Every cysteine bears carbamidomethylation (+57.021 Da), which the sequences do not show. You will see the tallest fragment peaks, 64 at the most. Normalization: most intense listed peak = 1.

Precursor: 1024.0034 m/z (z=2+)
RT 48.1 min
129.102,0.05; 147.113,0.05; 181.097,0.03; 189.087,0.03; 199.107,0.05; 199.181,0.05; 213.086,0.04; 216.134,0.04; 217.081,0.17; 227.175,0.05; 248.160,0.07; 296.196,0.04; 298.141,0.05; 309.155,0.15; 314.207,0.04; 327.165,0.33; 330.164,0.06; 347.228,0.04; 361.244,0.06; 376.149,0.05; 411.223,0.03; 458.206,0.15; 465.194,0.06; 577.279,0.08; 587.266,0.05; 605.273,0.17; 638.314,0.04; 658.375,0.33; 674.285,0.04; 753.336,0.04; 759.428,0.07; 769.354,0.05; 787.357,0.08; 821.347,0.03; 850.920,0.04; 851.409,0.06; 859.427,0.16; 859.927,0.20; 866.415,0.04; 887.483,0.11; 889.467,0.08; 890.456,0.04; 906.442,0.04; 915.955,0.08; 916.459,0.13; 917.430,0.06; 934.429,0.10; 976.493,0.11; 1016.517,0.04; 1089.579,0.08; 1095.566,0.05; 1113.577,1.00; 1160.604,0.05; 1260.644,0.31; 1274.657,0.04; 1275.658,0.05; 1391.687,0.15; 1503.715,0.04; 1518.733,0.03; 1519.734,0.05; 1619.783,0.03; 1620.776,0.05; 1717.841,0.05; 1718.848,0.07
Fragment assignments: 147.11 (y1 +K), 248.16 (y2 +T), 361.24 (y3 +I), 658.38 (y6 +PAE), 759.43 (y7 +T), 887.48 (y9 +GA), 1016.52 (y10 +E), 1113.58 (y11 +P), 1260.64 (y12 +F), 1391.69 (y13 +M), 1519.73 (y14 +Q), 1620.78 (y15 +T), 1717.84 (y16 +P), 859.43 (y16^2), 915.96 (y17^2 +L), 217.08 (b2 +SE), 330.16 (b3 +L), 787.36 (b7), 934.43 (b8 +F), 129.10 (y1-H2O), 1095.57 (y11-H2O), 850.92 (y16-NH3^2), 638.31 (b6-H2O), 769.35 (b7-H2O), 189.09 (a2), 906.44 (a8), 181.10 (int PT-H2O), 199.11 (int PT), 298.14 (int PAE), 309.16 (int PTQ-H2O), 327.17 (int PTQ), 411.22 (int PAEI), 458.21 (int PTQM), 605.27 (int PTQMF), 859.93 (y16^2 M+1), 916.46 (y17^2 M+1), 1718.85 (y16 M+1)
Top hit: SELPTQMFPEGATPAEITK (very strong, 99%)
PTMs: none | Theoretical neutral mass: 2045.9980 Da | Bonds covered: 14 of 18 | Protein match: Protein AAR2 homolog (AAR2, Q9Y312) | Species: Homo sapiens | Order taken from the database: S1-E2, G11-A12, P14-E16

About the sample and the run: The analysed material came from Homo sapiens. Dissociation method: HCD.